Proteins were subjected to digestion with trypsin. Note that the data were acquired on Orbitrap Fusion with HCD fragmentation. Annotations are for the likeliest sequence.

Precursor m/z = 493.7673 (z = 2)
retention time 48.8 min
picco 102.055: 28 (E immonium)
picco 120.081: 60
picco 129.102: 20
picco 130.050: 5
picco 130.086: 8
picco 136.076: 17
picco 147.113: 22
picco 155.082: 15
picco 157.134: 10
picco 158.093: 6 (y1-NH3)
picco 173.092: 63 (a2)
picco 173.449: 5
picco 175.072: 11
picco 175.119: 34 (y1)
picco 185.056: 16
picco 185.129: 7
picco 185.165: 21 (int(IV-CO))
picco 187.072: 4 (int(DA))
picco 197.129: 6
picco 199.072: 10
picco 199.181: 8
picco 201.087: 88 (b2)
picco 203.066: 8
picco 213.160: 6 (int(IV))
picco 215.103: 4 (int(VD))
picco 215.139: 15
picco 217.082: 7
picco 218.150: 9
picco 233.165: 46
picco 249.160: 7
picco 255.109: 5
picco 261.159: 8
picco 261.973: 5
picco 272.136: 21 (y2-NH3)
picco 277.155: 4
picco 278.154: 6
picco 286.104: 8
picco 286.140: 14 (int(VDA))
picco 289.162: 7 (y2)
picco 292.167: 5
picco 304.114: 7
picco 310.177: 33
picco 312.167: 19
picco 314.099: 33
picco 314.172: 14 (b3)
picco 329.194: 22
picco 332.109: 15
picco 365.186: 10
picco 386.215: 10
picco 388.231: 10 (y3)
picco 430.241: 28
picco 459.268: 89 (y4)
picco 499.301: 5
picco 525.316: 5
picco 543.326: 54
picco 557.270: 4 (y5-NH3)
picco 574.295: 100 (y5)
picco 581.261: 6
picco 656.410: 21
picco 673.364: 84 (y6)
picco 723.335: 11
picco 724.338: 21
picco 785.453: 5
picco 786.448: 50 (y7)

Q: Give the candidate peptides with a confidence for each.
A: AEIVDAVNR (very high)

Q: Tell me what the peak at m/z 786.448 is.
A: You are looking at y7 at m/z 786.448, which corresponds to the last 7 residues (IVDAVNR), charge 1+.